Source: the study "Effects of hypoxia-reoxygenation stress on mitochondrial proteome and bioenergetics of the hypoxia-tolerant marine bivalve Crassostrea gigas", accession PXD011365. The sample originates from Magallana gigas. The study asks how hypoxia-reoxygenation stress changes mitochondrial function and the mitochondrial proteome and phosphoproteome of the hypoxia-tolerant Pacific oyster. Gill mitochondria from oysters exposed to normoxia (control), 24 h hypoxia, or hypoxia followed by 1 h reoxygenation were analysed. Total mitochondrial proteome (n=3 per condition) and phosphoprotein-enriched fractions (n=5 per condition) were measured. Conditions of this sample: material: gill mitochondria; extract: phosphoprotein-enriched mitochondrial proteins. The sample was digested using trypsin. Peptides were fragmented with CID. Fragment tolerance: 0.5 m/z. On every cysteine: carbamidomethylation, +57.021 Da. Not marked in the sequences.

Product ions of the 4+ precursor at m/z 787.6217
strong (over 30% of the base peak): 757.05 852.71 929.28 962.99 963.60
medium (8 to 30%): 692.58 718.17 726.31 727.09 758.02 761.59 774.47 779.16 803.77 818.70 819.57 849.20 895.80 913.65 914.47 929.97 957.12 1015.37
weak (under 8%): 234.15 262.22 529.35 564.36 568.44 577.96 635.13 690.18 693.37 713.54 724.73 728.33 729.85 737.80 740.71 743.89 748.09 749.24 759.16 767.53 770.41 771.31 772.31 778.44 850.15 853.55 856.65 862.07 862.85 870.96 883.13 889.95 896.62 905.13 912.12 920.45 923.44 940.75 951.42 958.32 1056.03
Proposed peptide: NFTTEFPEDKIELAEDNPHNLEFNQR
Confidence in the match: high
Chemical formula: C138H203N37O48
Error: -0.1 ppm
Bonds covered: 11 of 25
Order not fixed by the main ion series: N1-F2, P7-I11, L13-A14, D16-H19, N20-E22, F23-R26
Annotated peaks:
  234.15 a2
  262.22 b2
  564.36 y4
  692.58 y11^2
  726.31 b12^2
  757.05 y12^2
  803.77 y20^3
  818.70 b14^2
  849.20 y14^2
  852.71 y21^3
  883.13 b15^2
  895.80 y22^3
  913.65 y15^2
  920.45 y7
  929.28 y23^3
  962.99 y24^3